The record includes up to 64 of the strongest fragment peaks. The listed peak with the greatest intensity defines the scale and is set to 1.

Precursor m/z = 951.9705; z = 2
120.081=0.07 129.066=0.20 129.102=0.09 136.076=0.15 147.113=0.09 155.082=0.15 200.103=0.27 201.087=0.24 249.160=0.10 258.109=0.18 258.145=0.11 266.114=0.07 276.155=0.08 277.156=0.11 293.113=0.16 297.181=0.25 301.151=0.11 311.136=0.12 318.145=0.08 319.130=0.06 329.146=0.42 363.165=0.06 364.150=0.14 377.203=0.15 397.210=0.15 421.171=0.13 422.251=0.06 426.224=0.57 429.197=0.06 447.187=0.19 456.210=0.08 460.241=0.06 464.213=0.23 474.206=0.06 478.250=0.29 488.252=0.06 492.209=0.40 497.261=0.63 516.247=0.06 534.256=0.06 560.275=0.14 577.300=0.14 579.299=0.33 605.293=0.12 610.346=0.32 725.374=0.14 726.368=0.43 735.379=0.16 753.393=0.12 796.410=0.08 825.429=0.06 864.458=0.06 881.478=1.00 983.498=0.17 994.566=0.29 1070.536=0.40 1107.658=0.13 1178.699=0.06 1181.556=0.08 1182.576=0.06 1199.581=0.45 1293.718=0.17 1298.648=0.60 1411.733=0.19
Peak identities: 1298.648 is y12, 1199.581 is y11, 726.368 is y6, 329.146 is b4, 492.209 is b5, 1070.536 is y10, 579.299 is y5, 478.250 is y4, 200.103 is b3, 201.087 is int(AE), 464.213 is a5, 129.066 is b2, 1411.733 is y13, 258.109 is int(GAE), 983.498 is y9, 293.113 is int(EY), 377.203 is y3, 136.076 is imm. Y, 364.150 is int(AEY), 577.300 is a6, 421.171 is int(GAEY), 605.293 is b6, 311.136 is b4-H2O, 258.145 is y2-H2O, 277.156 is int(YI), 301.151 is a4, 249.160 is int(YI-CO), 129.102 is y1-H2O, 147.113 is y1, 276.155 is y2, 120.081 is imm. F, 825.429 is y7, 460.241 is y4-H2O
Proposed sequence: AGAEYIVESTGVFTTTEK, 99%
Chemical formula: C84H131N19O31
Theoretical neutral mass: 1901.9258 Da
Bonds covered: 15 of 17
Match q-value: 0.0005
Precursor neutral mass: 1901.926 Da
Residues whose order the peaks leave open: A1-G2, T10-G11

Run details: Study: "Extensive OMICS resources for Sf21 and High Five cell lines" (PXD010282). Species in the dataset: Spodoptera frugiperda and Trichoplusia ni. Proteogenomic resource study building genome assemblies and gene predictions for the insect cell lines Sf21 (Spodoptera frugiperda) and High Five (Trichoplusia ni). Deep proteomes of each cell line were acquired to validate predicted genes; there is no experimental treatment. Conditions of this sample: strain: Sf21; material: cells; extract: tryptic peptides, high pH reversed-phase prefractionated; method: MaxQuant Andromeda peak list, HCD FTMS. Proteins were digested with trypsin. Fragments with a clear isotope pattern were recalculated as singly charged ions.